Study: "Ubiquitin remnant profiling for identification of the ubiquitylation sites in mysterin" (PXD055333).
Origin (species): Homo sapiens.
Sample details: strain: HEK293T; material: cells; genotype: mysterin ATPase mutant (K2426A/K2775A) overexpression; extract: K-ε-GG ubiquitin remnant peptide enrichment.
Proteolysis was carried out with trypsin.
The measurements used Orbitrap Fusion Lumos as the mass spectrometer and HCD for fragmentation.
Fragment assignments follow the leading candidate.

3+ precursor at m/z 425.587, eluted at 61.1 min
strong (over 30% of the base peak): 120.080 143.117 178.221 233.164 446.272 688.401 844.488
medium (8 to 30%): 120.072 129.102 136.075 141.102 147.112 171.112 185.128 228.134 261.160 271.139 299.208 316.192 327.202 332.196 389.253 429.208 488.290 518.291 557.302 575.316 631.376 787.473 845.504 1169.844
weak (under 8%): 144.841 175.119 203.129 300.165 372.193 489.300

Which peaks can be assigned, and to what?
[(147.112, "y1 +K"), (389.253, "y2 +K[GG]"), (446.272, "y3 +G"), (575.316, "y4 +E"), (688.401, "y5 +L"), (787.473, "y6 +V"), (844.488, "y7 +G"), (261.160, "b2 +FL"), (332.196, "b3 +A"), (488.290, "b5 +VG"), (129.102, "y1-H2O"), (557.302, "y4-H2O"), (233.164, "a2"), (143.117, "internal AV-CO"), (171.112, "internal AV"), (185.128, "internal LA"), (228.134, "internal AVG"), (300.165, "internal GK[GG]"), (327.202, "internal AVGV"), (429.208, "internal EGK[GG]"), (120.080, "imm. F")]

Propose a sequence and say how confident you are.
FLAVGVLEGK[GG]K [near certain]